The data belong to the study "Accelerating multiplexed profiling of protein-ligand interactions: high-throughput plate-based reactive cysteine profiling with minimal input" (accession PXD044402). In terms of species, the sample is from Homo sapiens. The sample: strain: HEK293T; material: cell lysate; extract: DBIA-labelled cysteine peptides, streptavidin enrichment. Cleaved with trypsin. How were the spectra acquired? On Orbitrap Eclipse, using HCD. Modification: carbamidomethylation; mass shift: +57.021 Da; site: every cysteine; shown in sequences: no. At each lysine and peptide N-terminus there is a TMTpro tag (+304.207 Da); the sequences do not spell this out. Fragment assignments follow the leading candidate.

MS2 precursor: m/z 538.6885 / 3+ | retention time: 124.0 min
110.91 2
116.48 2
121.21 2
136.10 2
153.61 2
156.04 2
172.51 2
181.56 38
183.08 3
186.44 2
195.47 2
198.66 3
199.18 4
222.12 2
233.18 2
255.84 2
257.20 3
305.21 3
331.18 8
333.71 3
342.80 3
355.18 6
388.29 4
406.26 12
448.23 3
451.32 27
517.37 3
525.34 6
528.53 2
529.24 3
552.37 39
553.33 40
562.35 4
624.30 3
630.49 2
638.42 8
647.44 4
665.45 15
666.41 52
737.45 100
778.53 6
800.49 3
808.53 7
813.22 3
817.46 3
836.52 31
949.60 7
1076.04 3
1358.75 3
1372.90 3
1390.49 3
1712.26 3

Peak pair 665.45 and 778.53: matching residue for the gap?
Taking the difference yields 113.08, in agreement with leucine or isoleucine (L/I), residue mass 113.08.

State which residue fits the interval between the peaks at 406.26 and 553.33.
It works out to 147.07, which fits phenylalanine (F) (residue mass 147.07).

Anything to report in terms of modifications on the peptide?
No, none to report.

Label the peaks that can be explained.
305.21 = tag ion, 406.26 = b1, 451.32 = y1, 525.34 = a2, 552.37 = y2, 553.33 = b2, 638.42 = a3, 647.44 = y3-H2O, 665.45 = y3, 666.41 = b3, 737.45 = b4, 778.53 = y4, 808.53 = a5, 836.52 = b5, 949.60 = b6

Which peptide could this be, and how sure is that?
TFIAVLLTK
Match probability: 99%
Alternative assignments: none found

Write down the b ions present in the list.
b1, b2, b3, b4, b5 and b6.

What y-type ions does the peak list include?
y1, y2, y3 and y4.

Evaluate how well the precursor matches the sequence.
Referenced to the computed m/z of 538.6877, the error is +1.5 ppm.

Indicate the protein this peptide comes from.
Endoribonuclease Dicer (DICER1, Q9UPY3), residues 71 to 79.